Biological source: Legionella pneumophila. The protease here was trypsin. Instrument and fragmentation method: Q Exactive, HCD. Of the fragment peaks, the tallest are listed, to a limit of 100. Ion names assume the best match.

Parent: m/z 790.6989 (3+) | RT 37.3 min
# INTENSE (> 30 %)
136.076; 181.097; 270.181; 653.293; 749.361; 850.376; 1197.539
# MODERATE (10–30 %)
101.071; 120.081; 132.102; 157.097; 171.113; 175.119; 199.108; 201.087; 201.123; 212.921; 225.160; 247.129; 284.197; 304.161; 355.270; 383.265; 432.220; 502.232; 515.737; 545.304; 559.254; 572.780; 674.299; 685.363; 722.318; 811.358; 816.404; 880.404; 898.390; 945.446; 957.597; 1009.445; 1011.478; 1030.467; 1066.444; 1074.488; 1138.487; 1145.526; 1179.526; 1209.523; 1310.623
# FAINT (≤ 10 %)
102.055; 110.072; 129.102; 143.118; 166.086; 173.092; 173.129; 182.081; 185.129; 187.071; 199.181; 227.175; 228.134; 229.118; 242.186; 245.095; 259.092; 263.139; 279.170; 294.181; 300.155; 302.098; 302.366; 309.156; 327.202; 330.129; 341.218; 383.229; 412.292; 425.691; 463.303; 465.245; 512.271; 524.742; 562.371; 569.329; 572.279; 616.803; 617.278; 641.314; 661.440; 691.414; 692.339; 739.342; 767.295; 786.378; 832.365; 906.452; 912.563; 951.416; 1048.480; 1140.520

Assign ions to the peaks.
y(1) +R = 175.119; y(2) +E = 304.161; y(3) +Q = 432.220; y(4) +L = 545.304; y(5) +M(ox) = 692.339; y(6) +G = 749.361; y(7) +M = 880.404; y(8) +E = 1009.445; y(9) +E = 1138.487; y(10) +A = 1209.523; b(2) +M(ox)P = 245.095; b(5) +SAV = 502.232; b(6) +G = 559.254; b(7) +Y = 722.318; b(8) +Q = 850.376; b(10) +PT = 1048.480; y(6)-CH4SO = 685.363; y(7)-CH4SO = 816.404; y(8)-CH4SO = 945.446; y(9)-CH4SO = 1074.488; y(10)-CH4SO = 1145.526; y(11)-NH3²⁺ = 653.293; y(18)-NH3²⁺ = 1011.478; b(2)-CH4SO = 181.097; b(8)-CH4SO = 786.378; b(8)-H2O = 832.365; b(10)-H2O = 1030.467; AVG internal = 228.134; AEE internal = 330.129; PTLA internal = 383.229; PTLAE internal = 512.271; PTLAEE internal = 641.314; Imm-Q = 101.071; Imm-E = 102.055; Imm-Y = 136.076

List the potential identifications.
M(ox)PSAVGYQPTLAEEMGM(ox)LQER
How sure: 98%

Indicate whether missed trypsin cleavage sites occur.
Zero.

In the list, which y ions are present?
y1, y2, y3, y4, y5, y6, y7, y8, y9 and y10.

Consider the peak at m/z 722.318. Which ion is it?
At m/z 722.318: b(7), corresponding to the first 7 residues (MPSAVGY), charge 1+.

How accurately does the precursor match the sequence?
theoretical_mz=790.6973; error=+2.0 ppm.